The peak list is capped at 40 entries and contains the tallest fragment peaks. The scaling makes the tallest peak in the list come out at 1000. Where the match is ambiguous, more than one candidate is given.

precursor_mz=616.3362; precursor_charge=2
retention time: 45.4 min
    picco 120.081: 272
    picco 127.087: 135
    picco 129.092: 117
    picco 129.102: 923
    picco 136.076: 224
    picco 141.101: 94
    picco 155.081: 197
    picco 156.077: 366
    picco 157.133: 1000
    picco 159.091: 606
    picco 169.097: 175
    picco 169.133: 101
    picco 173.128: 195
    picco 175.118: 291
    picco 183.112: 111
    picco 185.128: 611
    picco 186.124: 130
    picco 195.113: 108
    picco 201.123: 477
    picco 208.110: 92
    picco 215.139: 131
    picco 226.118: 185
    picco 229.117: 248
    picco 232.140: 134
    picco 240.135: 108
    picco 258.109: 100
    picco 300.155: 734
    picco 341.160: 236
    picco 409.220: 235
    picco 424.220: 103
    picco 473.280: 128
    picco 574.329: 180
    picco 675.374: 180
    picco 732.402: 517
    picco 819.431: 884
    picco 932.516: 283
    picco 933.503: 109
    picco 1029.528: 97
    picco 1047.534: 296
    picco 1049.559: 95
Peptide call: ALDLSGTTLQGR, confident
Chemical formula: C51H90N16O19; Calculated monoisotopic mass: 1230.6568 Da; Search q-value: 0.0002; Neutral mass: 1230.658 Da
Marked peaks:
| m/z | ion |
|---|---|
| 157.133 | a2 |
| 173.128 | int(LS-CO) |
| 175.118 | y1 |
| 183.112 | int(LS-H2O) |
| 185.128 | b2 |
| 201.123 | int(LS) |
| 215.139 | int(TL) |
| 229.117 | int(LD) |
| 232.140 | y2 |
| 300.155 | b3 |
| 473.280 | y4 |
| 574.329 | y5 |
| 675.374 | y6 |
| 732.402 | y7 |
| 819.431 | y8 |
| 932.516 | y9 |
| 1029.528 | y10-H2O |
| 1047.534 | y10 |

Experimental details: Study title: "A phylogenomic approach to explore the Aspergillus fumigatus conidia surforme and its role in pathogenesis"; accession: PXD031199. Conditions of this sample: material: conidial surface peptides (trypsin shaving); medium: potato dextrose agar. The protein sample was treated with trypsin for digestion. The instrument was Q Exactive HF.